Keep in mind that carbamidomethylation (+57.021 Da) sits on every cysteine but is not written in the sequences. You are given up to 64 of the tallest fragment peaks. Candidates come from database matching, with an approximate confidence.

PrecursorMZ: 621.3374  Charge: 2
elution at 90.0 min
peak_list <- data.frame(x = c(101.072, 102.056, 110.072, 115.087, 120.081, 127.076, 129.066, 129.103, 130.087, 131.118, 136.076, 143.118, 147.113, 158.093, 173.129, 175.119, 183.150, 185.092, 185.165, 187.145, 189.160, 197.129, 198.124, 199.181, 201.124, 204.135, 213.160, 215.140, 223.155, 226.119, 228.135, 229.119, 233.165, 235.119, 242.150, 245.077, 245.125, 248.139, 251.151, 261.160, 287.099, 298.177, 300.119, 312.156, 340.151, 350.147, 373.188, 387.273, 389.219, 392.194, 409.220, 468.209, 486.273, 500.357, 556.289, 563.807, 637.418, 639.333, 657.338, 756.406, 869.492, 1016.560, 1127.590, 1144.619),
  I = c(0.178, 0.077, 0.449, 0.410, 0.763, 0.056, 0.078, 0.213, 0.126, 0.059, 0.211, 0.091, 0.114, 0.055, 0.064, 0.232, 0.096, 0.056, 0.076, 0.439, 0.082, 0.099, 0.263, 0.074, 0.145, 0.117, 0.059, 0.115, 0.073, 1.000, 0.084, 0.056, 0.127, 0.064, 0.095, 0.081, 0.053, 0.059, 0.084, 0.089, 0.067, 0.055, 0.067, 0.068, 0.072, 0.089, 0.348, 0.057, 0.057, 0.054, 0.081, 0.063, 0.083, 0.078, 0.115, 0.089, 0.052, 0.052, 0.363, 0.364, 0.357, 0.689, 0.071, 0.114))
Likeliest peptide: PQFLVTFFSR, probability 0.99
Error: -0.2 ppm | Share of listed intensity explained: 58% | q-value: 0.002 | Residues whose order the peaks leave open: F8-S9
Identified fragments: b2 at 226.119 | imm(F) at 120.081 | y8 at 1016.560 | y6 at 756.406 | y5 at 657.338 | y7 at 869.492 | b3 at 373.188 | a2 at 198.124 | y1 at 175.119 | imm(Q) at 101.072 | int. VT at 201.124 | int. FL-CO at 233.165 | y4 at 556.289 | y9 at 1144.619 | int. FL at 261.160 | y9-H2O++ at 563.807 | b4 at 486.273 | y3 at 409.220 | int. LV-CO at 185.165 | y9-NH3 at 1127.590 | int. VT-CO at 173.129 | int. LV at 213.160 | int. QFL at 389.219 | y1-NH3 at 158.093 | y3-NH3 at 392.194 | y2-NH3 at 245.125 | y5-H2O at 639.333

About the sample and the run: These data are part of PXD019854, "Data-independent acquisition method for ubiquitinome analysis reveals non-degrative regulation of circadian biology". Sample from Homo sapiens. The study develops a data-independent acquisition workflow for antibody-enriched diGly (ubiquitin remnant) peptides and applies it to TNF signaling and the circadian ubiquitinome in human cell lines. The sample: strain: U2OS; material: cells; treatment: MG132 (proteasome inhibitor); dose: 10 µM; time: 4 h; medium: DMEM with 10% fetal bovine serum; extract: diGly (K-ε-GG) antibody enrichment; fraction: pool P2. The proteins were cleaved with trypsin. Which instrument and fragmentation? Q Exactive and HCD.